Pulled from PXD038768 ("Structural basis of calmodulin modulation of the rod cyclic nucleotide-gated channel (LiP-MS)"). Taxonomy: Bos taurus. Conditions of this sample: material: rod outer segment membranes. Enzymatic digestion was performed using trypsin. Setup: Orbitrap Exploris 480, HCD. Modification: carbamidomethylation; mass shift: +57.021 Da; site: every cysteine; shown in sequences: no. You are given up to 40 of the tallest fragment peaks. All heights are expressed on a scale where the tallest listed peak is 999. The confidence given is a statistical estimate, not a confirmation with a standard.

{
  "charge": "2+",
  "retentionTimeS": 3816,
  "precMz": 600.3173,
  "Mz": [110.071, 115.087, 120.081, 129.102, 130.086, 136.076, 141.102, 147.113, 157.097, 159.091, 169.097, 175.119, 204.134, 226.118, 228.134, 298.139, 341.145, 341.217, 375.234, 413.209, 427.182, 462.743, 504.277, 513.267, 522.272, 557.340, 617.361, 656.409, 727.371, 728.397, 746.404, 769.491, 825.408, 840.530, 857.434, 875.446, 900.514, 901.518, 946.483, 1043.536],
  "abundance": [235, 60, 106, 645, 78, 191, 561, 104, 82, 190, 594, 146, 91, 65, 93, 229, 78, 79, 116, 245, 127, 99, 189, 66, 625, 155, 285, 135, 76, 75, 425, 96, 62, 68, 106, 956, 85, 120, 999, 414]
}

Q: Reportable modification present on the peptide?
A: None to report.

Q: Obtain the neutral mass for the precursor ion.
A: 1198.620 Da, where the mass equals 2 times (m/z − 1.00728).

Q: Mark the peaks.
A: y3 = 375.234, y4 = 504.277, y5 = 617.361, y6 = 746.404, y7 = 875.446, y8 = 946.483, y9 = 1043.536, y9 2+ = 522.272, b2 = 157.097, y6-H2O = 728.397, y7-H2O = 857.434, y9-H2O 2+ = 513.267, a2 = 129.102, PA-CO internal = 141.102, PA internal = 169.097, PAE internal = 298.139, PAEE internal = 427.182

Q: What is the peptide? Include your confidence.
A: GVPAEEIERVT (firm)

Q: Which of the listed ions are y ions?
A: y3, y4, y5, y6, y7, y8 and y9.

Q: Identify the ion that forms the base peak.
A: m/z 946.483, ion y8, the last 8 residues (AEEIERVT), charge 1+.

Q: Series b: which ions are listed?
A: b2.

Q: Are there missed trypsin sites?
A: 1: after R9.